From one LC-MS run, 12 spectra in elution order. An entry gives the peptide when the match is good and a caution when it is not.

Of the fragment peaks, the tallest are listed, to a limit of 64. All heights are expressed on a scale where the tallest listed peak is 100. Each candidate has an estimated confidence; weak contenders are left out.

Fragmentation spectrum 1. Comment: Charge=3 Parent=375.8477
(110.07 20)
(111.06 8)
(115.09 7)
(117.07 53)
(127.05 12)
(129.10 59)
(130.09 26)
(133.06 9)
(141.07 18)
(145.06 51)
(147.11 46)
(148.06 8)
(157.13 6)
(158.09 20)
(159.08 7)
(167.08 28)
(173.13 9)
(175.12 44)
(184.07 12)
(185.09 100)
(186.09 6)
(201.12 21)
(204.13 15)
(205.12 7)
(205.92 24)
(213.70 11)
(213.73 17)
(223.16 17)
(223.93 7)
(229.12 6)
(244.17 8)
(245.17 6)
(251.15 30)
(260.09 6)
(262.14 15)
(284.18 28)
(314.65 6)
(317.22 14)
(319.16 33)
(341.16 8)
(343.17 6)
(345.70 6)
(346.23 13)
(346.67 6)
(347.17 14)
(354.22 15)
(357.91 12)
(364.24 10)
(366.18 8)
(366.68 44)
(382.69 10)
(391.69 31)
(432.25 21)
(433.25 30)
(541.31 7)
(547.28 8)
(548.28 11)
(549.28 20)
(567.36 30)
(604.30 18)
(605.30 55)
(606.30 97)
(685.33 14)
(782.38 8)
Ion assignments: {"110.07": "immonium H", "129.10": "y1-H2O", "130.09": "y1-NH3", "147.11": "y1", "158.09": "a2", "186.09": "b2", "262.14": "y2", "314.65": "y6 2+", "343.17": "y7 2+", "382.69": "y8-H2O 2+", "391.69": "y8 2+", "685.33": "y7", "782.38": "y8"}
Suggested sequence: NAGTPGAGHTDK
ID confidence: 90%
Other contenders: none close
Protein match: Pyridoxal-dependent decarboxylase domain-containing protein 1 (pdxdc1, Q66HY8)
Protein positions: 225-236
Species: Danio rerio
Residues whose order the peaks leave open: N1-A2, G3-T4, A7-T10

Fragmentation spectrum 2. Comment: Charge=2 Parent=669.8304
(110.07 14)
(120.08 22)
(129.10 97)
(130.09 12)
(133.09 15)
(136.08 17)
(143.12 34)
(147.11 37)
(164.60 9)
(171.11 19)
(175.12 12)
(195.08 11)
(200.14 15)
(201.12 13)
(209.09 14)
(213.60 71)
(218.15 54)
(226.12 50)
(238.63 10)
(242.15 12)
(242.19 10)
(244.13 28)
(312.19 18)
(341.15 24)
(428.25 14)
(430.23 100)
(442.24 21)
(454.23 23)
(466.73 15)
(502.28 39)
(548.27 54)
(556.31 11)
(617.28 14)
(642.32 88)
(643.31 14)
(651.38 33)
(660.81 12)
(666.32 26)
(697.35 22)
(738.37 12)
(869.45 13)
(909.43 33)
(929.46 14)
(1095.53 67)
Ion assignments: {"129.10": "y1-H2O", "130.09": "y1-NH3", "147.11": "y1", "200.14": "y2-H2O", "201.12": "y2-NH3", "218.15": "y2", "226.12": "b2-H2O", "244.13": "b2", "341.15": "int(PEN)", "430.23": "y4", "548.27": "y10 2+", "642.32": "y6", "697.35": "b6", "738.37": "y7-NH3", "869.45": "y8", "909.43": "b8", "1095.53": "y10"}
Suggested sequence: DKPENIPDPDAK
ID confidence: 99%
Other contenders: none close
Residues whose order the peaks leave open: D1-K2, P3-E4, N5-I6, P7-D8, P9-D10

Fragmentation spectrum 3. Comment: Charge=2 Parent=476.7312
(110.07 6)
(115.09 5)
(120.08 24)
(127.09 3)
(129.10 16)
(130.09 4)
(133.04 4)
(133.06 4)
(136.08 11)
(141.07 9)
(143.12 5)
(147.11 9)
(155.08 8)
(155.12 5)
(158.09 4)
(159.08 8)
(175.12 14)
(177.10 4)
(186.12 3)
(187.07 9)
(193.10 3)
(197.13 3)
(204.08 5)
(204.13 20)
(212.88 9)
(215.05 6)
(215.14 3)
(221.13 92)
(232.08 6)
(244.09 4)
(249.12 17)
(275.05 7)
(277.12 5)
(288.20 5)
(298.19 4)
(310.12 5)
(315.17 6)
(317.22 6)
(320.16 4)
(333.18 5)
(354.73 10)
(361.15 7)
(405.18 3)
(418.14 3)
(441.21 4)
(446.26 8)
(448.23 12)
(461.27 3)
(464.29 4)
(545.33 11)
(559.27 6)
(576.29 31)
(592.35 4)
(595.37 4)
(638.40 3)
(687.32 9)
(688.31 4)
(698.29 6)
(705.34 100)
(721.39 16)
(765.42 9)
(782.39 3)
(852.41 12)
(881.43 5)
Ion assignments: {"120.08": "immonium F", "129.10": "y1-H2O", "130.09": "y1-NH3", "133.04": "immonium C(cam)", "147.11": "y1", "186.12": "y2-H2O", "204.08": "a2", "204.13": "y2", "232.08": "b2", "317.22": "y3", "441.21": "y7 2+", "464.29": "y4", "592.35": "y5", "721.39": "y6", "881.43": "y7"}
Suggested sequence: AC(cam)EQFLGK
ID confidence: 98%
Other contenders: none close
Residues whose order the peaks leave open: none

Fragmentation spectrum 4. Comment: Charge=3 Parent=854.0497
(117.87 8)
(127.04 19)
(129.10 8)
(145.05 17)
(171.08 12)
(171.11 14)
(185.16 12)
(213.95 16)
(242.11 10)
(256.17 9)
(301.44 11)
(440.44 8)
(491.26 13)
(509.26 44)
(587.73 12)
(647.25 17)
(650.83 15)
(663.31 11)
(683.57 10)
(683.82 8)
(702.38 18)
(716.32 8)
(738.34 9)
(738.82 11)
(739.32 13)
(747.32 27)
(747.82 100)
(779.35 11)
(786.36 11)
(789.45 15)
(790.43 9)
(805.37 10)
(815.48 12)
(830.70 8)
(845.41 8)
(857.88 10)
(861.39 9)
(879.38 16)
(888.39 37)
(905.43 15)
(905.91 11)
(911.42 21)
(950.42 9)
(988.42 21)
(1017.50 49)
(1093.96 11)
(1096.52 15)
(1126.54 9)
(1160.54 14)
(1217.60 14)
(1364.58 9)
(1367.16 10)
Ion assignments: {"129.10": "y1-H2O", "786.36": "y14 2+", "805.37": "b15 2+", "879.38": "y7", "950.42": "y8", "988.42": "b9"}
Suggested sequence: KDKEDEDAGPPC(cam)GPIAC(cam)NETVEK picked at isotope +1
ID confidence: 60%
Other contenders: none close

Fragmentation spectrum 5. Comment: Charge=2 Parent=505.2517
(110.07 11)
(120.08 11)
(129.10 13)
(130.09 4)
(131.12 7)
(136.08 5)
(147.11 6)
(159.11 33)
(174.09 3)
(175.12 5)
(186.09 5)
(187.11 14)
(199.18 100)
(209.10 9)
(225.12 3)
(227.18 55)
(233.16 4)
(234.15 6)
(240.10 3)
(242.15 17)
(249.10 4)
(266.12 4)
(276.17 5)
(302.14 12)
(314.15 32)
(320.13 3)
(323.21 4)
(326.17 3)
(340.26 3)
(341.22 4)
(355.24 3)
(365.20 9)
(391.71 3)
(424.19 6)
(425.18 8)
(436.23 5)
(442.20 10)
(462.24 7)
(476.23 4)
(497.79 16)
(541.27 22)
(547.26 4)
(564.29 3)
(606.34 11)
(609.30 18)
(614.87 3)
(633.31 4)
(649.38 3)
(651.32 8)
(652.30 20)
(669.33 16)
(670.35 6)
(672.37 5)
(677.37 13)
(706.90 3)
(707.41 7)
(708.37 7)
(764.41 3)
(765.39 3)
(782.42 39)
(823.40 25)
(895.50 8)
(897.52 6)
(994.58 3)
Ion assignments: {"120.08": "immonium F", "159.11": "a2", "175.12": "y1", "187.11": "b2", "276.17": "y2", "302.14": "b3", "462.24": "y4", "609.30": "y5", "708.37": "y6", "823.40": "y7"}
Suggested sequence: SVDVFGETR
ID confidence: 99%
Other contenders: none close
Protein match: Homogentisate 1,2-dioxygenase (hgd, Q6P2V4)
Protein positions: 189-197
Species: Danio rerio
Residues whose order the peaks leave open: S1-V2, G6-E7

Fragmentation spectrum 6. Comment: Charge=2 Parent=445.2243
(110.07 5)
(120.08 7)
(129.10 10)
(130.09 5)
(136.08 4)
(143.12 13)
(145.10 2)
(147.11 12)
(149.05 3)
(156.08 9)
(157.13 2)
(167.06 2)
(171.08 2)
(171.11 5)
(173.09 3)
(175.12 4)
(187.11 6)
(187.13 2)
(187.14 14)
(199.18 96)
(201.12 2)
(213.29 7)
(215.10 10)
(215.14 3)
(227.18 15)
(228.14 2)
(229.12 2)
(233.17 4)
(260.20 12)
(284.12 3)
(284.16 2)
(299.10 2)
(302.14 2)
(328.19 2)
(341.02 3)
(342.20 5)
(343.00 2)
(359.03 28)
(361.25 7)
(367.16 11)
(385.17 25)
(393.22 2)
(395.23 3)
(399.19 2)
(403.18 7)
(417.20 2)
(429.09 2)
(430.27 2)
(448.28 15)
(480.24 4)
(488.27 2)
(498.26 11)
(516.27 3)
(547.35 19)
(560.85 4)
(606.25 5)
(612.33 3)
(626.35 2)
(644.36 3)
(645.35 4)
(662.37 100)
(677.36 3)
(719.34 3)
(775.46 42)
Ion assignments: none
Suggested sequence: unknown

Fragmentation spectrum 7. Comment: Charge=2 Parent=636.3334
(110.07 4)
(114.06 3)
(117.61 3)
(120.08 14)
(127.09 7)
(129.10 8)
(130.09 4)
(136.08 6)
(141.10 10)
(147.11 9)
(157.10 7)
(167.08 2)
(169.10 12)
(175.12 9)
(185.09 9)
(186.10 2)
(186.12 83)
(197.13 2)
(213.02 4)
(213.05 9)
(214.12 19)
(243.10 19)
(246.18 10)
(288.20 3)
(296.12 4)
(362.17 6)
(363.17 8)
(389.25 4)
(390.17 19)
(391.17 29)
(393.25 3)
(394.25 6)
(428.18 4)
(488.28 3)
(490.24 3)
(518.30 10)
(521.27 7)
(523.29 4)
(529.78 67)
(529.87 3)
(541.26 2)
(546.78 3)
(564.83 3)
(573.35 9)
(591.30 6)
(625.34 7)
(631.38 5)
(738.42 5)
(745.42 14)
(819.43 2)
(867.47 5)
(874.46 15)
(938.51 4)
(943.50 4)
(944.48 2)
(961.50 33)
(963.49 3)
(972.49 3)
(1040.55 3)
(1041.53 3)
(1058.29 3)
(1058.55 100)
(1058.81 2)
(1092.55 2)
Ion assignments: {"157.10": "int(PS-CO)", "167.08": "int(PS-H2O)", "175.12": "y1", "185.09": "int(PS)", "186.12": "a2", "197.13": "int(VP)", "214.12": "b2", "288.20": "y2", "389.25": "y3", "428.18": "int(PSEN)", "518.30": "y4", "521.27": "y9-NH3 2+", "529.78": "y9 2+", "541.26": "int(PSENL)", "631.38": "y5", "745.42": "y6", "874.46": "y7", "944.48": "y8-NH3", "961.50": "y8", "1041.53": "y9-NH3", "1058.55": "y9"}
Suggested sequence: NVPSENLETIR
ID confidence: 99%
Other contenders: none close
Protein match: CKLF-like MARVEL transmembrane domain-containing 6 (cmtm6, Q1LYM1)
Protein positions: 26-36
Species: Danio rerio
Residues whose order the peaks leave open: N1-V2

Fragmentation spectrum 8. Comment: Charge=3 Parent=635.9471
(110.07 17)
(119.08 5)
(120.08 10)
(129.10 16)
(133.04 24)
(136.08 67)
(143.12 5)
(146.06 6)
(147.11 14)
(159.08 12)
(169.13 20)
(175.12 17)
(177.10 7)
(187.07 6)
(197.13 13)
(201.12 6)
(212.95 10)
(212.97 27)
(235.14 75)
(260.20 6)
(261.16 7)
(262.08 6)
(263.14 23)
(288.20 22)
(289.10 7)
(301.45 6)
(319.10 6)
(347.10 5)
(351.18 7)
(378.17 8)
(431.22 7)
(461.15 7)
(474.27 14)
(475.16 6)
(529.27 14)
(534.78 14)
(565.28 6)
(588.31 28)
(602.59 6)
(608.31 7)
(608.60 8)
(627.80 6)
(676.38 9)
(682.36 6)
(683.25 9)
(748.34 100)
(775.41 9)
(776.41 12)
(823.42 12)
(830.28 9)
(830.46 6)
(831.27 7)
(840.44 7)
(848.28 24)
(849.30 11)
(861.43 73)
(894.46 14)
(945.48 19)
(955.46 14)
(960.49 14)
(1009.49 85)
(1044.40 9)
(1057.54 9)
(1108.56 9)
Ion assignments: {"133.04": "immonium C(cam)", "159.08": "a2", "175.12": "y1", "187.07": "b2", "288.20": "y2", "319.10": "a3", "347.10": "b3", "431.22": "y7 2+", "474.27": "y4", "475.16": "b4", "529.27": "y9 2+", "588.31": "y5", "748.34": "y6", "830.28": "b9-H2O", "831.27": "b9-NH3", "848.28": "b9", "861.43": "y7", "960.49": "y8", "1044.40": "b11", "1057.54": "y9"}
Suggested sequence: DAC(cam)QGDSGGPVIC(cam)NGELR picked at isotope +1
ID confidence: 99%
Other contenders: none close
Residues whose order the peaks leave open: D1-A2, G5-G9, G15-E16

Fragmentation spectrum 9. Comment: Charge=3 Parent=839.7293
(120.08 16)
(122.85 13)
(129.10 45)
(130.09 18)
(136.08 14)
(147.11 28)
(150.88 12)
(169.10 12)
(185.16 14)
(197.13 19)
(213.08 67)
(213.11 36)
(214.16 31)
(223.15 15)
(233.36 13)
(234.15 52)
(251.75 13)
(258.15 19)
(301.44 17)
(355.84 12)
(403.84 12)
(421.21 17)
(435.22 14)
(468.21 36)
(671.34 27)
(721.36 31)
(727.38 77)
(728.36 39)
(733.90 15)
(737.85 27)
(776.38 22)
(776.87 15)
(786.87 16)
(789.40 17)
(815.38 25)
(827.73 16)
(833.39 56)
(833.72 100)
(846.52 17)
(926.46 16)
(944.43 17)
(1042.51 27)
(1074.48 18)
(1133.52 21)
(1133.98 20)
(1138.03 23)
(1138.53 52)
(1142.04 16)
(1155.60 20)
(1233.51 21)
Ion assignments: {"129.10": "y1-H2O", "130.09": "y1-NH3", "147.11": "y1", "214.16": "a2", "234.15": "y2", "258.15": "int(KE)", "671.34": "y6", "728.36": "y7", "737.85": "y13 2+", "786.87": "b12 2+", "815.38": "y8", "833.39": "parent-H2O 3+", "833.72": "parent-NH3 3+", "944.43": "y9", "1042.51": "b8", "1133.52": "b19-NH3 2+", "1138.03": "y19 2+", "1138.53": "b9-NH3", "1142.04": "b19 2+", "1155.60": "b9", "1233.51": "y11"}
Suggested sequence: QLWDLRDDLKEC(cam)ESGPPQDSK picked at isotope +1
ID confidence: 99%
Other contenders: none close
Protein match: Myxovirus (Influenza virus) resistance G isoform X1 (mxg, A0A8M3APM4)
Protein positions: 346-366
Species: Danio rerio
Residues whose order the peaks leave open: Q1-L2, W3-D8, E11-C12, P16-D19

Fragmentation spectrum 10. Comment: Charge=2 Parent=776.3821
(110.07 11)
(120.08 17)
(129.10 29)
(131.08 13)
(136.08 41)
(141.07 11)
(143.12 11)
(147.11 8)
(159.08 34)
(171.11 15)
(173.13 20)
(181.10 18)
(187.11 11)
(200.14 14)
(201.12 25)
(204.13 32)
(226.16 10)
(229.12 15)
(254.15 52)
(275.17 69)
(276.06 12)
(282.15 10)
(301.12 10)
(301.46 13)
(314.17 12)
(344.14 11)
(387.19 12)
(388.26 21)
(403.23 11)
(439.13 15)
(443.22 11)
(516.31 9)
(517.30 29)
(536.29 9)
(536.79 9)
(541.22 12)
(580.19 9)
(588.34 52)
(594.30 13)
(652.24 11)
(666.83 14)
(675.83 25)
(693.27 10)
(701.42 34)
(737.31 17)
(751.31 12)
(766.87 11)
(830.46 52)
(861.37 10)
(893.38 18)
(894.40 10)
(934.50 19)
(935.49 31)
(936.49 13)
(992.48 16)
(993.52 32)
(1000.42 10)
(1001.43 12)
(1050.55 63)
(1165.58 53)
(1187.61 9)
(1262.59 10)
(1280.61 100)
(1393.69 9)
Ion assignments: none
Suggested sequence: no peptide assigned

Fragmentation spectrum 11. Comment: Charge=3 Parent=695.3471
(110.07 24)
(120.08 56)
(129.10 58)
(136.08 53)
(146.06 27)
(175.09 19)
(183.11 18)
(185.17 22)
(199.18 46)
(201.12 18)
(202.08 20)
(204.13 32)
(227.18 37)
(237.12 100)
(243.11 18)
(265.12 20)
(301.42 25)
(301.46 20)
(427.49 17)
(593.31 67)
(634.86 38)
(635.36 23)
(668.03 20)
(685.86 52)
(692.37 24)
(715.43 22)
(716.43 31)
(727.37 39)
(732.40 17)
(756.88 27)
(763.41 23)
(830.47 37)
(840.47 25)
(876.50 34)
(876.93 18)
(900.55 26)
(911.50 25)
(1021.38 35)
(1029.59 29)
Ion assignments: {"110.07": "immonium H", "120.08": "immonium F", "183.11": "b2-H2O", "201.12": "b2", "634.86": "y11 2+", "692.37": "y12 2+", "727.37": "y6", "756.88": "y13 2+", "840.47": "y7", "876.93": "y15-NH3 2+", "911.50": "y8"}
Suggested sequence: ISNQEEDPFIAIH(cam)ADSKL
ID confidence: 20%
Other contenders: ISNQEEDPFIAIHADSK(cam)L (10%); ISNQEEDPFIAIHAD(cam)SKL (10%)

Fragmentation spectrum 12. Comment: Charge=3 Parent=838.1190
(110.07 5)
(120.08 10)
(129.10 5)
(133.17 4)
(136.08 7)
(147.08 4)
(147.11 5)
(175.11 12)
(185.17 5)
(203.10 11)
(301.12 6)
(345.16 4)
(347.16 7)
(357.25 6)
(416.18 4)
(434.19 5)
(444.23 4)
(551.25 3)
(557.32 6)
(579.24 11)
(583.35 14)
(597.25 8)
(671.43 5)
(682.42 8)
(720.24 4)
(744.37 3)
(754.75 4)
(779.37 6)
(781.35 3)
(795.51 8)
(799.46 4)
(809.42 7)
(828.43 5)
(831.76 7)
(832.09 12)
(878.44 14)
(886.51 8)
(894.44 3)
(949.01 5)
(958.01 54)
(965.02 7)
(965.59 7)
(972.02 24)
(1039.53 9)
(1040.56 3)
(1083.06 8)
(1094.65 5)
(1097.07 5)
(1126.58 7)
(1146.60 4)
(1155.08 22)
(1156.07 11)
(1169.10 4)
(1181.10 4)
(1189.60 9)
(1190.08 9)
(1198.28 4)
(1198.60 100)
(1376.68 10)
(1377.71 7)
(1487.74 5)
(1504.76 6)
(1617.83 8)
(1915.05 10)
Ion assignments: {"120.08": "immonium F", "129.10": "y1-H2O", "147.11": "y1", "185.17": "a2", "345.16": "int(IC(cam)A)", "357.25": "y3", "444.23": "b4", "557.32": "b5", "583.35": "y5", "682.42": "y6", "795.51": "y7", "1094.65": "y10"}
Suggested sequence: VIC(cam)AILENFQTEEGIIVPEPLK
ID confidence: 90%
Other contenders: none close
Protein match: Serine--tRNA ligase, cytoplasmic (sars1, Q6DRC0)
Protein positions: 436-457
Species: Danio rerio
Residues whose order the peaks leave open: V1-A4, L6-E12, E13-I15, P18-E19, P20-L21

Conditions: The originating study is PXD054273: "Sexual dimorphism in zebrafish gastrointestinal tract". Species sampled: Danio rerio. Label-free proteomics of the zebrafish gastrointestinal tract to identify proteins underlying sexual dimorphism in digestion, absorption and drug metabolism. Experimental condition: material: gastrointestinal tract. Peptides were produced with trypsin as the protease. MS/MS on Q Exactive HF, fragmentation by HCD.